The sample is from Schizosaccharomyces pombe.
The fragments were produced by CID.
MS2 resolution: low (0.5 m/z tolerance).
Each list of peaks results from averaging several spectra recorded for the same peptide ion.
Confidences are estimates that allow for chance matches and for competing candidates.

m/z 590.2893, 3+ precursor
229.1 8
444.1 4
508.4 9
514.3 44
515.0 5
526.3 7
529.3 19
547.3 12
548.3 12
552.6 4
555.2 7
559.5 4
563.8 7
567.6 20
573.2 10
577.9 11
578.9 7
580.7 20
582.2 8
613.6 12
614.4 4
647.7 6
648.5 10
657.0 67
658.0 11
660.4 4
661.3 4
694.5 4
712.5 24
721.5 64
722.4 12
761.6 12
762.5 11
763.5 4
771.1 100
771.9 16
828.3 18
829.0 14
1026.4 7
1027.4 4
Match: LDVESAKPENLEHC[Carbamidomethyl]K
Confidence in the match: confident
Mods: carbamidomethylation on C14
Calculated monoisotopic mass: 1767.8461 Da
Share of listed intensity explained: 56%
Bond coverage: 9 of 14
From protein: Meiotically up-regulated gene 64 protein (mug64, Q10253)
Order not fixed by the main ion series: P8-L11, H13-K15
What each peak is:
771.1: y13++
657.0: y11++
721.5: y12++
712.5: y12-H2O++
828.3: y14++
613.6: y10++
577.9: y9++
573.2: y4
229.1: b2
1026.4: y8
555.2: y4-H2O
526.3: b5-H2O
647.7: y11-H2O++
1027.4: y8 M+1
552.6: y14+++
444.1: y3